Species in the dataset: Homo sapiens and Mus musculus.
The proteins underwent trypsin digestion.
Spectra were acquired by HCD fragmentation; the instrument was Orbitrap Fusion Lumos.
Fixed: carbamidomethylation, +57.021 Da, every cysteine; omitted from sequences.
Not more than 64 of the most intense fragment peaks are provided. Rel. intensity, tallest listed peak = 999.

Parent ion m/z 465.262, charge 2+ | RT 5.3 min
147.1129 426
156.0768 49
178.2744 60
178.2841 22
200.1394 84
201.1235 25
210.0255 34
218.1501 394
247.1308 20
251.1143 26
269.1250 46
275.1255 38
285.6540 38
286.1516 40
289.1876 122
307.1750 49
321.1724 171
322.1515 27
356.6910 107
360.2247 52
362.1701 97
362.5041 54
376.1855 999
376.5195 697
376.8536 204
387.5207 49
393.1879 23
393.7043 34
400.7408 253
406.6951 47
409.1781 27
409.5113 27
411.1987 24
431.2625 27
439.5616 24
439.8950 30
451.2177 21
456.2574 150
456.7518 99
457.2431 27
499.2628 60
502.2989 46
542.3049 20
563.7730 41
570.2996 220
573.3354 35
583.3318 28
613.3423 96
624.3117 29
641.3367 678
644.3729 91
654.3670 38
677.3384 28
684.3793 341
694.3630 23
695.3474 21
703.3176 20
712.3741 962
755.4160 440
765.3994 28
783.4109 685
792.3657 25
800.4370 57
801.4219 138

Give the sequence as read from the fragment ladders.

The uncharged mass of the precursor at m/z 465.262 (2+) is 928.509 Da.

Reading the y ions from the C-terminus, with water plus a proton (19.018) as the start:
y1 147.1129: +128.0951 = K
y2 218.1501: +71.0372 = A
y3 289.1876: +71.0375 = A
y4 360.2247: +71.0371 = A
y5 431.2625: +71.0378 = A
y6 502.2989: +71.0364 = A
y7 573.3354: +71.0365 = A
y8 644.3729: +71.0375 = A
Remaining mass between the last y ion and MH+: 285.14 = a gap that could be E + R, or V + W

The b series is read from the N-terminus and starts from a proton (1.007):
b2 286.1516: +285.1443 = a gap that could be E + R, or V + W
b? 499.2628: +213.1112 = a gap that could be G + R, or N + V
b? 570.2996: +71.0368 = A
b? 641.3367: +71.0371 = A
b? 712.3741: +71.0374 = A
b? 783.4109: +71.0368 = A
MH+ - H2O - last b ion: 128.10 = K

These steps get as far as (285.1443 Da)AAAAAAAK, leaving the gaps open.

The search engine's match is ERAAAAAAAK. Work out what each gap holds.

285.1443 Da is ER, whose residues add up to 285.144.
Peptide mass: 928.509 Da (calculated).

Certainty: 99%
Identified fragments: y(1) +K = 147.1129; y(2) +A = 218.1501; y(3) +A = 289.1876; y(4) +A = 360.2247; y(5) +A = 431.2625; y(6) +A = 502.2989; y(7) +A = 573.3354; y(8) +A = 644.3729; y(9)++ +R = 400.7408; b(2) +ER = 286.1516; b(5) +AAA = 499.2628; b(6) +A = 570.2996; b(6)++ = 285.6540; b(7) +A = 641.3367; b(7)++ = 321.1724; b(8) +A = 712.3741; b(8)++ = 356.6910; b(9) +A = 783.4109; y(2)-H2O = 200.1394; y(2)-NH3 = 201.1235; b(2)-NH3 = 269.1250; b(4)-NH3 = 411.1987; b(7)-NH3 = 624.3117; b(8)-H2O = 694.3630; b(8)-NH3 = 695.3474; b(9)-H2O = 765.3994; a(6) = 542.3049; a(7) = 613.3423; a(8) = 684.3793; a(9) = 755.4160; prec-H2O++ = 456.2574; prec-NH3++ = 456.7518